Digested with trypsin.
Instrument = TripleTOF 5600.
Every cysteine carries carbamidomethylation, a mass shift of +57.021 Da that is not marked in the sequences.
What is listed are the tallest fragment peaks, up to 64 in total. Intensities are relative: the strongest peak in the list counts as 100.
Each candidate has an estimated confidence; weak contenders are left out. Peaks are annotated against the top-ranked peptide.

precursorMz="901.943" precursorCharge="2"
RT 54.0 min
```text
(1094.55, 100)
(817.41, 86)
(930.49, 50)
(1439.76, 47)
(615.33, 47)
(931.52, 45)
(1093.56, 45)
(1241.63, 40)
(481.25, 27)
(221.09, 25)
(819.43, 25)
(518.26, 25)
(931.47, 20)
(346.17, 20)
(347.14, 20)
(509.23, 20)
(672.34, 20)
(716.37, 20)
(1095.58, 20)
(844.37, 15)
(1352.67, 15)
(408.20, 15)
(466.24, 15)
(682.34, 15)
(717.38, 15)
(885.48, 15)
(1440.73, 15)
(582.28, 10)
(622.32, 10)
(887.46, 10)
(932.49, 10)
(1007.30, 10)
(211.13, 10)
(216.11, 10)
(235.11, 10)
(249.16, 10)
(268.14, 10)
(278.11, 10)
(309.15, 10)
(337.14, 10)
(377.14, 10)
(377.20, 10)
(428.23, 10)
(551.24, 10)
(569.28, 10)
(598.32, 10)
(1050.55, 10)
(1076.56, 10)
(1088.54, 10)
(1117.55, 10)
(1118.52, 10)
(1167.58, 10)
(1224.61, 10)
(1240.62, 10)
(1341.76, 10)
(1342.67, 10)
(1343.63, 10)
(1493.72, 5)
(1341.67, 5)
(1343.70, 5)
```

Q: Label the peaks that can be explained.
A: 817.41 -> y8, 930.49 -> y9, 615.33 -> y6, 1093.56 -> y10, 221.09 -> b2, 518.26 -> y5, 347.14 -> b4-H2O, 509.23 -> internal-PTFY, 716.37 -> y7, 622.32 -> internal-PTFYI, 278.11 -> b3, 1076.56 -> y10-NH3, 1240.62 -> y11, 1341.67 -> y12

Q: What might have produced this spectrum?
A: YGGSPTFYITTPSQGAR (99%)

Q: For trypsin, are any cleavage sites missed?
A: Zero missed sites.

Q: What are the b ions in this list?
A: b2 and b3.

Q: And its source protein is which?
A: Galactokinase (galk1, A0A8K9XDX6), residues 377 to 393.

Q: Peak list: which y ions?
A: y5, y6, y7, y8, y9, y10, y11 and y12.